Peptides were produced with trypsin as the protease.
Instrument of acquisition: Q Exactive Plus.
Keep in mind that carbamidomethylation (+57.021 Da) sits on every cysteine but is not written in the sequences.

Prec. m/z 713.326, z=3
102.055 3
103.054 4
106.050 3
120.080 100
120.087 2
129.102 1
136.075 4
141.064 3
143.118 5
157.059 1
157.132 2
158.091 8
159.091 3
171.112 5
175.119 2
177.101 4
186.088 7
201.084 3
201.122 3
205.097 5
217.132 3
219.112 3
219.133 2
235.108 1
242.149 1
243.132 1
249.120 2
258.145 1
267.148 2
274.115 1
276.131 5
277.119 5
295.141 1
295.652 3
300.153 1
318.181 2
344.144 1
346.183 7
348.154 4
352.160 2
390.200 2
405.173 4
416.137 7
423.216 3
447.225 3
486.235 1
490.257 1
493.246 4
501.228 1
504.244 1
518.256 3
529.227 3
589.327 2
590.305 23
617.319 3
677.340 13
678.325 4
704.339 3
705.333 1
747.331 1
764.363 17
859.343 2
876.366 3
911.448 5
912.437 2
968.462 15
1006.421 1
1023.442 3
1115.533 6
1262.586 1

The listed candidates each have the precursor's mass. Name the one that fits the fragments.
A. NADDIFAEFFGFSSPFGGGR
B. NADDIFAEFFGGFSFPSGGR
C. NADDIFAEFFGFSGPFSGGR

Choose A, NADDIFAEFFGFSSPFGGGR.

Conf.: 99%
Assigned peaks: 175.12 (y_1); 346.18 (y_4); 493.25 (y_5); 590.31 (y_6); 295.65 (y_6++); 677.34 (y_7); 764.36 (y_8); 911.45 (y_9); 968.46 (y_10); 1115.53 (y_11); 1262.59 (y_12); 186.09 (b_2); 416.14 (b_4); 529.23 (b_5); 747.33 (b_7); 876.37 (b_8); 1023.44 (b_9); 447.23 (y_9-H2O++); 859.34 (b_8-NH3); 1006.42 (b_9-NH3); 158.09 (a_2); 501.23 (a_5); 177.10 (internal-FG-CO); 205.10 (internal-FG); 219.11 (internal-FA); 235.11 (internal-FS); 277.12 (internal-EF); 344.14 (internal-DDI); 348.15 (internal-FAE); 102.06 (immonium E); 120.08 (immonium F)